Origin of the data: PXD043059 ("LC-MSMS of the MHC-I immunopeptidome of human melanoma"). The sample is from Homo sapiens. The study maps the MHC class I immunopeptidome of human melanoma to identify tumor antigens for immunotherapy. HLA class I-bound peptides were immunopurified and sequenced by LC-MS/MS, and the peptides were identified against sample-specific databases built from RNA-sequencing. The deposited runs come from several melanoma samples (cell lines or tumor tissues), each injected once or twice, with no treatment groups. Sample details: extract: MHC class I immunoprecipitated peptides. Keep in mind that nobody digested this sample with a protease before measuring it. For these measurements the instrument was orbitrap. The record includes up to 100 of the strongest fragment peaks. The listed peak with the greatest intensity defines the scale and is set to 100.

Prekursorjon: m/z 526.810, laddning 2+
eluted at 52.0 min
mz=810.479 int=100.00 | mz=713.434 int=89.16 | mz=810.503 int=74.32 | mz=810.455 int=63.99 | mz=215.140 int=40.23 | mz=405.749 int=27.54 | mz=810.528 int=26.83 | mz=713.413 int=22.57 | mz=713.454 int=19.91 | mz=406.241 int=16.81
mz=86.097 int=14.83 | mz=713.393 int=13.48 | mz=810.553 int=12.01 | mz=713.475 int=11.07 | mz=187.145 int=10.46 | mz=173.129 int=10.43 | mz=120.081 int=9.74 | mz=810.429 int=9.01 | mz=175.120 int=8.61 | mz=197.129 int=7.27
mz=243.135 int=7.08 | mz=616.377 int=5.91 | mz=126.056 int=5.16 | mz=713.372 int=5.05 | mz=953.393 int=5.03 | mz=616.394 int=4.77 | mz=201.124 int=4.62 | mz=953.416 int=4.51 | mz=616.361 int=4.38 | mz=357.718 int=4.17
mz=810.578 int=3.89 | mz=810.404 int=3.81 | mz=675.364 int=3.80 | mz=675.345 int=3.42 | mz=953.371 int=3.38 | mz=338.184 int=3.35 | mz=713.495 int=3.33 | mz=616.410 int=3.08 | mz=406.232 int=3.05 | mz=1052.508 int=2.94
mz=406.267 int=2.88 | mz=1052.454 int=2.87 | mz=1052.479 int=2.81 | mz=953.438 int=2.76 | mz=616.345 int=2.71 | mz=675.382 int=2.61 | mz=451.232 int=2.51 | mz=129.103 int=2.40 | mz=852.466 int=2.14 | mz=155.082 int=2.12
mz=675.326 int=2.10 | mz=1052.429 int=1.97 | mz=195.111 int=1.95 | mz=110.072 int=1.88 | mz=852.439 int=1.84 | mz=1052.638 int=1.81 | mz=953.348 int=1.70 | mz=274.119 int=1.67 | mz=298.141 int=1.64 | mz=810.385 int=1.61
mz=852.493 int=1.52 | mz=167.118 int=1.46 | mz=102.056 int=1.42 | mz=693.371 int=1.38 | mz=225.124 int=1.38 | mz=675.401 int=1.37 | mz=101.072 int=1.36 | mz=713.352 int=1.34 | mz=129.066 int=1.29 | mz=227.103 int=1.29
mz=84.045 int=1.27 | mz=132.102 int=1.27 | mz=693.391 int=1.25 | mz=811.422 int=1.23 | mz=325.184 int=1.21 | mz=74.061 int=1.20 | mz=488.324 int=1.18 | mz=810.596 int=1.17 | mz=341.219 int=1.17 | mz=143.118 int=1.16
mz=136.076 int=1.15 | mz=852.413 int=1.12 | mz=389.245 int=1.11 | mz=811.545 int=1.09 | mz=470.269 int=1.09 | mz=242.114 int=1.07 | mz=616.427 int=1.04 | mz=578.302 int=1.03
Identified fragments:
mz,ion
175.120,y1
389.245,y3
488.324,y4
616.377,y6
713.434,y7
810.479,y8
405.749,y8++
243.135,b2
225.124,b2-H2O
102.056,a1
215.140,a2
341.219,internal GAVI
74.061,T immonium
84.045,E-H2O immonium
86.097,L/I immonium
Leading candidate: EIPPGAVITR
P(correct): 0.98
Mods: none
Formula: C47H81N13O14
Bond coverage: 6 of 9
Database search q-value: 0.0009
Protein match: Zinc finger and SCAN domain-containing protein 29 (ZSCAN29, Q8IWY8)
Location: 545-554